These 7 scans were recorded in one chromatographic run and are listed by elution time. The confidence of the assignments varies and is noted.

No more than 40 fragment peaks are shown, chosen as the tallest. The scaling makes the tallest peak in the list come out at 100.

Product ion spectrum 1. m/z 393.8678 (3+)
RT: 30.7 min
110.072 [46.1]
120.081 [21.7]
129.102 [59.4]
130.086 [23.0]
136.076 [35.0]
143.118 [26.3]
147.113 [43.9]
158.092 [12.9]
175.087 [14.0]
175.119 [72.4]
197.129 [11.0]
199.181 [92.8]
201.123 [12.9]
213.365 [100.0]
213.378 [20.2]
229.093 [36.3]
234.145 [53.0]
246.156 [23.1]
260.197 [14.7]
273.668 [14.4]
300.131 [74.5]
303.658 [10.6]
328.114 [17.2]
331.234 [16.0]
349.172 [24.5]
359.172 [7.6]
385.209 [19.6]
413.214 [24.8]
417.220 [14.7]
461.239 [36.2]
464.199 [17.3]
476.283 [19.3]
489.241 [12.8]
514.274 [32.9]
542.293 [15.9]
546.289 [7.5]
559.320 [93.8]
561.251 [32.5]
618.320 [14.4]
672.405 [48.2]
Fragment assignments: y1+ = 147.113, y2+ = 234.145, y3+ = 349.172, y3++ = 175.087, y4+ = 464.199, y5+ = 561.251, y1-H2O+ = 129.102, y1-NH3+ = 130.086, immonium Y = 136.076
ID: YKDLVPDN(+0.98)SK
Certainty: very high, 99%

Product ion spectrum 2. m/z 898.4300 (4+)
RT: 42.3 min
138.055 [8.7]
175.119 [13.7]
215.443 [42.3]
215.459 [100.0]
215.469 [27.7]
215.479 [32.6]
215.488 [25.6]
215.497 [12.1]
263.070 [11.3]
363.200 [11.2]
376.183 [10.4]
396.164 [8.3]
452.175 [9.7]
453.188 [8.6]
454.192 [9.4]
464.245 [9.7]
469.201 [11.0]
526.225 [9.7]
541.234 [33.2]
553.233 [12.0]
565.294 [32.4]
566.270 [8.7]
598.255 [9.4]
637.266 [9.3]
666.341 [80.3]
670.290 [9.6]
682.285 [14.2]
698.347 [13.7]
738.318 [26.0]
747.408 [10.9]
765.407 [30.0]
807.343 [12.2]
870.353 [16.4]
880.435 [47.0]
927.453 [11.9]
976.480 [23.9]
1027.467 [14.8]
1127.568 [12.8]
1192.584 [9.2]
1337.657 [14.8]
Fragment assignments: y1+ = 175.119, y3+ = 363.200, y4+ = 464.245, y5+ = 565.294, y6+ = 666.341, y7+ = 765.407, y8+ = 880.435, y9+ = 1027.467, b6+ = 698.347, b9+ = 927.453, b11+ = 1127.568, b18++ = 976.480
ID: TERPVN(+0.98)SAALSPNYDHVVLGGGQEAM(+15.99)DVTTTSTR
Certainty: high, 85%

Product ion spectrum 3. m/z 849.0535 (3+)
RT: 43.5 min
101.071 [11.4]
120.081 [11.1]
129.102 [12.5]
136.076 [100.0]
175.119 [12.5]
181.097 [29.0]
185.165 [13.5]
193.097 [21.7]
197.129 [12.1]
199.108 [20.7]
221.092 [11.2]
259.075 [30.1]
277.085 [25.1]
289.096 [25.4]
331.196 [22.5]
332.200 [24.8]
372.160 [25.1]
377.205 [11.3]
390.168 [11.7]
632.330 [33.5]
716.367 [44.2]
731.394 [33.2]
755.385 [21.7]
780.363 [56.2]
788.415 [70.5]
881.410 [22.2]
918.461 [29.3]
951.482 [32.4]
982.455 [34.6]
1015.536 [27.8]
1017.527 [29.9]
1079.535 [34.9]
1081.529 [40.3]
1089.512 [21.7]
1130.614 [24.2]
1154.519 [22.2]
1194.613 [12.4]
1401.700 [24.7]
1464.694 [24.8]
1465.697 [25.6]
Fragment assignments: y6+ = 780.363, y7+ = 881.410, y8+ = 982.455, y9+ = 1081.529, y10+ = 1194.613, b2+ = 277.085, b3+ = 390.168, y1-H2O+ = 129.102, b2-H2O+ = 259.075, b3-H2O+ = 372.160, int. AGC(+57.02) = 289.096, immonium Q = 101.071
ID: EM(+15.99)LAGC(+57.02)GAGTC(+57.02)QVIVTTPMEM(+31.99)LK
Certainty: very low, 20%
Runners-up: EM(+15.99)LAGC(+57.02)GAGTC(+57.02)QVIVTTPM(+31.99)EMLK (very low, 20%)
Localization is not certain.

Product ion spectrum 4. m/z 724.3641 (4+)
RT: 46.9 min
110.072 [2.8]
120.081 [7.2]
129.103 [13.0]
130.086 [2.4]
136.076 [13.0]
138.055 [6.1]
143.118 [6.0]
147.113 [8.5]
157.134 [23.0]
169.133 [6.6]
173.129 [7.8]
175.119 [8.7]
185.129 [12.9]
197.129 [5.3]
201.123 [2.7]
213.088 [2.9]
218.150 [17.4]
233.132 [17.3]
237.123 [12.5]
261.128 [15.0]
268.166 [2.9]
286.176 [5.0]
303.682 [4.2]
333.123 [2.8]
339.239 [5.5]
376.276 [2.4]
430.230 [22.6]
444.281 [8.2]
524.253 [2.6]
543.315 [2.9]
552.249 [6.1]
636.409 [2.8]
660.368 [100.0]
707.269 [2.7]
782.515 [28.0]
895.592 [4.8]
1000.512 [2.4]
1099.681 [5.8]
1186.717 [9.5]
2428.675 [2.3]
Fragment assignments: y1+ = 147.113, y2+ = 218.150, y4+ = 430.230, y5+ = 543.315, y18++ = 1000.512, b2+ = 185.129, b3+ = 286.176, y1-H2O+ = 129.103, y1-NH3+ = 130.086, y2-NH3+ = 201.123, b3-H2O+ = 268.166, a2+ = 157.134, int. NAM(+15.99) = 333.123, int. KIP = 339.239, immonium H = 110.072, immonium F = 120.081, immonium Y = 136.076
ID: AITYNAM(+15.99)LAETSTVFHQNDVKIPDAK with an M+1 precursor
Certainty: moderate, 75%
Runners-up: AITYN(+0.98)AM(+15.99)LAETSTVFHQNDVKIPDAK (very low, 10%)
Deamidation and a 13C precursor both add about 1 Da.

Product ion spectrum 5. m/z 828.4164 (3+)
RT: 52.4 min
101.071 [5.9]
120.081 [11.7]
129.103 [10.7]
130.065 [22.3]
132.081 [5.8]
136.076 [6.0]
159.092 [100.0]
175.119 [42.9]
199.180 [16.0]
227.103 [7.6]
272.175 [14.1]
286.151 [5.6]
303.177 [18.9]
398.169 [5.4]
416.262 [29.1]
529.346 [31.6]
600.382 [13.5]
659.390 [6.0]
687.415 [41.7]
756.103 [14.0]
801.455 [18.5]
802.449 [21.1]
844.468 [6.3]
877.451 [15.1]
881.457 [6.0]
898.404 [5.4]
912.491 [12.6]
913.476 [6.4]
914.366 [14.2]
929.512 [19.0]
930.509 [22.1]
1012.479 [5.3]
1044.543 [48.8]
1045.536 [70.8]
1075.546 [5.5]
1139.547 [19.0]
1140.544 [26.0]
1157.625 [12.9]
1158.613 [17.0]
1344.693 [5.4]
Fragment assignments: y1+ = 175.119, y2+ = 303.177, y3+ = 416.262, y4+ = 529.346, y5+ = 600.382, y6+ = 687.415, y7+ = 802.449, y8+ = 930.509, y9+ = 1045.536, y10+ = 1158.613, y11+ = 1344.693, b8+ = 898.404, b10+ = 1139.547, y2-NH3+ = 286.151, y8-H2O+ = 912.491, y8-NH3+ = 913.476, a2+ = 199.180, immonium Q = 101.071, immonium W = 159.092, b10+ 13C = 1140.544
ID: ILNAHM(+15.99)DSLQWIDQN(+0.98)SALLQR
Certainty: moderate, 80%
Runners-up: ILNAHM(+15.99)DSLQWIDQ(+0.98)NSALLQR (very low, 5%)
Localization is not certain.

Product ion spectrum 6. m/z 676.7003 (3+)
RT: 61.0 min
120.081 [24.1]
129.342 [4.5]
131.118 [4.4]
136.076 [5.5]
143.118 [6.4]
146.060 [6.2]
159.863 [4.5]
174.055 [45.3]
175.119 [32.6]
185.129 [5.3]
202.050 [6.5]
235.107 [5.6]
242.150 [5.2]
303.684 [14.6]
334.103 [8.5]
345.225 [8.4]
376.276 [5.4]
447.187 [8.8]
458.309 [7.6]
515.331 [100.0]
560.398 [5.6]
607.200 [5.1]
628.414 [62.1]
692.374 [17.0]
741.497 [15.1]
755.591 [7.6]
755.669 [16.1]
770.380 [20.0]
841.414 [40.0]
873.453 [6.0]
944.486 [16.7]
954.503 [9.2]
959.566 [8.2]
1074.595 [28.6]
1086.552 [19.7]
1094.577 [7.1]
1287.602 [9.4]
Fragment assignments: y1+ = 175.119, y3+ = 345.225, y4+ = 458.309, y5+ = 515.331, y6+ = 628.414, y7+ = 741.497, y8+ = 959.566, y9+ = 1074.595, b2+ = 242.150, b6+ = 770.380, b7+ = 841.414, b8+ = 954.503, b10+ = 1287.602, int. AI = 185.129, int. DW(+31.99) = 334.103, int. IDW(+31.99) = 447.187
ID: IQDRQEAIDW(+31.99)LLGLAVR
Certainty: high, 90%

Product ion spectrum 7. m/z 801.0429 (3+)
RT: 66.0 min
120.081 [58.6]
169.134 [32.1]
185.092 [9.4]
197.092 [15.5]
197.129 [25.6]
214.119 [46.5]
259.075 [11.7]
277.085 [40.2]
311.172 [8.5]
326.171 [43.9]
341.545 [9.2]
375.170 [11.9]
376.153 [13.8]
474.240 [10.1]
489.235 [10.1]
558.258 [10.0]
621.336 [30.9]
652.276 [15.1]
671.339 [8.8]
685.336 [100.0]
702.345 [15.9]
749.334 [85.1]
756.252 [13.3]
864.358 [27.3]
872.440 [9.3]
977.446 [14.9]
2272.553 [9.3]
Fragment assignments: y6+ = 652.276, y7+ = 749.334, y7++ = 375.170, y8+ = 864.358, y9+ = 977.446, b2+ = 214.119, b3+ = 311.172, b6+ = 702.345, b2-NH3+ = 197.092, int. PV-CO = 169.134, int. PV = 197.129, int. M(+15.99)E-H2O = 259.075, int. M(+15.99)E = 277.085, int. PVE = 326.171, int. VM(+15.99)E = 376.153, int. PVEY = 489.235, immonium F = 120.081
ID: VNPVEYSIVM(+15.99)EFLDPGGPM(+31.99)MK
Certainty: very low, 20%
Runners-up: VNPVEYSIVM(+15.99)EFLDPGGPMM(+31.99)K (very low, 20%)
Localization is not certain.

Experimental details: Monoclonal antibodies were used to immunoprecipitate their target proteins from cell culture extracts, maize or zebrafish tissue lysates. The specific bands, identified by comparison with a negative antibody control on SDS-PAGE and Western blot, were excised and analysed by LC-MS/MS to identify the antigen. Recorded for this sample: material: SDS-PAGE gel band of immunoprecipitate; treatment: immunoprecipitation with monoclonal antibody; extract: antibody pull-down, in-gel digest. The enzyme used for digestion was trypsin. Fragmentation was carried out by HCD.